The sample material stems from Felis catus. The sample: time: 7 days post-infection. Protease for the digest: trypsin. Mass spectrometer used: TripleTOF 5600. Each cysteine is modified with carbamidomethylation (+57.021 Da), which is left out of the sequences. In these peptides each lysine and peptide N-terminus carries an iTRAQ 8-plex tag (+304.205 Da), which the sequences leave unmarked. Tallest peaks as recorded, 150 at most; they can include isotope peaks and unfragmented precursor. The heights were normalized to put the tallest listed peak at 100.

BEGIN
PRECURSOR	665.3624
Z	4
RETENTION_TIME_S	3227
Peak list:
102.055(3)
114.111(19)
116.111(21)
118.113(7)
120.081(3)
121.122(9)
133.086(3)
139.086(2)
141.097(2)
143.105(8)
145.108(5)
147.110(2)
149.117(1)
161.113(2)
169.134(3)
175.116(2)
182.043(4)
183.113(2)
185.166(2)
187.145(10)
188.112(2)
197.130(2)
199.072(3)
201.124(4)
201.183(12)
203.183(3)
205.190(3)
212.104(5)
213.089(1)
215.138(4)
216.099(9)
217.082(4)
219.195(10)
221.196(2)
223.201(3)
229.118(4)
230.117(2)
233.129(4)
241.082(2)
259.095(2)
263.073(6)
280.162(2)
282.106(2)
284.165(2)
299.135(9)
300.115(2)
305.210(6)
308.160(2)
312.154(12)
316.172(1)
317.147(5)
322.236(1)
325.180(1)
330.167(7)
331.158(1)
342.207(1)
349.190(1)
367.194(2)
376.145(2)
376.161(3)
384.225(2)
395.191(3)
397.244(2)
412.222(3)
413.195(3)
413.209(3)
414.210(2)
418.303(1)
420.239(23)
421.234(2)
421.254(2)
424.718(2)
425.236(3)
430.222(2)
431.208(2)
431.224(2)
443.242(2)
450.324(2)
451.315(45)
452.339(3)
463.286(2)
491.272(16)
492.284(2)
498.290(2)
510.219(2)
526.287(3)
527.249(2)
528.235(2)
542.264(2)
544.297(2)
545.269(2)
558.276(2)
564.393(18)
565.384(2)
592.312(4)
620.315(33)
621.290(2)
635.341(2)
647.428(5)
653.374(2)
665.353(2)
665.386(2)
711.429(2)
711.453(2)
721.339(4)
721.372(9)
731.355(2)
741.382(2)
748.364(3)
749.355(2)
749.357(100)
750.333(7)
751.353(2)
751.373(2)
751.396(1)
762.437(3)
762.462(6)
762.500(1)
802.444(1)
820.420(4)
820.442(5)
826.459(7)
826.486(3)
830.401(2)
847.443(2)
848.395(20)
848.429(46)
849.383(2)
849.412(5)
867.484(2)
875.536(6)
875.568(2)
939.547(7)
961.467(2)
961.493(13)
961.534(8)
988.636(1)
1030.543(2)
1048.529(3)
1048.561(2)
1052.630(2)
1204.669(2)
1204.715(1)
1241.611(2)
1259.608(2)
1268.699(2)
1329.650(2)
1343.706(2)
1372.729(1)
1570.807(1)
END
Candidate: DAEEVISQTIDTIIDM[Oxidation]IK (confident, 99%)
Theoretical neutral mass: 2657.4295 Da; Mass error: -3.4 ppm; Cleavages seen: 14 of 17; Species: Felis catus; Neutral mass: 2657.420 Da; Residues whose order the peaks leave open: Q8-I10, D11-T12
Marked peaks: 102.055: imm E, 114.111: reporter, 116.111: reporter, 118.113: reporter, 121.122: reporter, 183.113: IS-H2O internal, 187.145: TI-CO internal, 199.072: DT-H2O internal, 201.124: IS internal, 215.138: TI internal, 217.082: DT internal, 229.118: EV internal, 305.210: cleaved tag, 312.154: TID-H2O internal, 330.167: TID internal, 420.239: b_1, 431.208: TIDT internal, 451.315: y_1, 463.286: a_2, 491.272: b_2, 564.393: y_2, 592.312: a_3, 620.315: b_3, 711.429: y_3, 731.355: b_4-H2O, 749.357: b_4, 762.462: y_4-CH4SO, 826.459: y_4, 830.401: b_5-H2O, 848.429: b_5, 939.547: y_5, 961.493: b_6, 1030.543: b_7-H2O, 1048.561: b_7, 1052.630: y_6, 1268.699: y_8, 1372.729: b_10-H2O